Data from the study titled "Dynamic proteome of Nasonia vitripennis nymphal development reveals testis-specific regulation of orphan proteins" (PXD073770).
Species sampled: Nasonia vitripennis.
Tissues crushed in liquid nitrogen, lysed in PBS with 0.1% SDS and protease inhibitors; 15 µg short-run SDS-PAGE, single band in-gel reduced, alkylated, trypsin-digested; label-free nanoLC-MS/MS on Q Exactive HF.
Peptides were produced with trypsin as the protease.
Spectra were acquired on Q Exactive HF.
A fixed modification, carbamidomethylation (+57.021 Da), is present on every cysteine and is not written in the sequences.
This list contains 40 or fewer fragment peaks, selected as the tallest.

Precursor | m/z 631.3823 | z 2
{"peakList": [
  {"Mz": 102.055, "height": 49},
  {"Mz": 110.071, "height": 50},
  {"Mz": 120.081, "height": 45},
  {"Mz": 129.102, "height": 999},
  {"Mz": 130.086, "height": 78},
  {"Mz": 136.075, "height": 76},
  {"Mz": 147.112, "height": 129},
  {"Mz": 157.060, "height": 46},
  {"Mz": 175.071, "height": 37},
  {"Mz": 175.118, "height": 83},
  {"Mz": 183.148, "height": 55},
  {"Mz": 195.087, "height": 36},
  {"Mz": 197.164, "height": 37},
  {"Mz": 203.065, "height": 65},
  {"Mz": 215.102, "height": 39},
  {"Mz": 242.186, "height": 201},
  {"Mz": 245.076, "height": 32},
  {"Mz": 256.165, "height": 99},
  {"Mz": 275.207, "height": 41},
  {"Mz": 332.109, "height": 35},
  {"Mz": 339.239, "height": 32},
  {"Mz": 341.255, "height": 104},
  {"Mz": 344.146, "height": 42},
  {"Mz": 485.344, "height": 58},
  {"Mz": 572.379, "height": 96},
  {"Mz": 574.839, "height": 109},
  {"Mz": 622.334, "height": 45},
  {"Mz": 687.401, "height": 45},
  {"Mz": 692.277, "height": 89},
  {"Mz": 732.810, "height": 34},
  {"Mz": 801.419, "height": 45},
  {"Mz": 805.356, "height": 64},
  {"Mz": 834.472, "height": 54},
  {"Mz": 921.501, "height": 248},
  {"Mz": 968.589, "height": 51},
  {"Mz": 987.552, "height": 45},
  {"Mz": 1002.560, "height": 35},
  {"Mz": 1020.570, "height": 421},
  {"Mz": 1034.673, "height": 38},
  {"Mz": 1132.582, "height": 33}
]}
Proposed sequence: LKVSFDSPIKK, high
Modifications: none | Precursor error: +4.7 ppm | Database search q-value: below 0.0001 | Protein: Apolipophorins (100120378, A0A7M7G5E8) | Species: Nasonia vitripennis | Neutral mass: 1260.750 Da | Order taken from the database: P8-I9
Identified fragments: y1 = 147.112 | y2 = 275.207 | y4 = 485.344 | y5 = 572.379 | y6 = 687.401 | y7 = 834.472 | y8 = 921.501 | y9 = 1020.570 | y10^2+ = 574.839 | b2 = 242.186 | b3 = 341.255 | b9 = 987.552 | y1-18 = 129.102 | y1-17 = 130.086 | y9-18 = 1002.560 | int DS-28 = 175.071 | int DS = 203.065 | int PIK = 339.239 | imm(F) = 120.081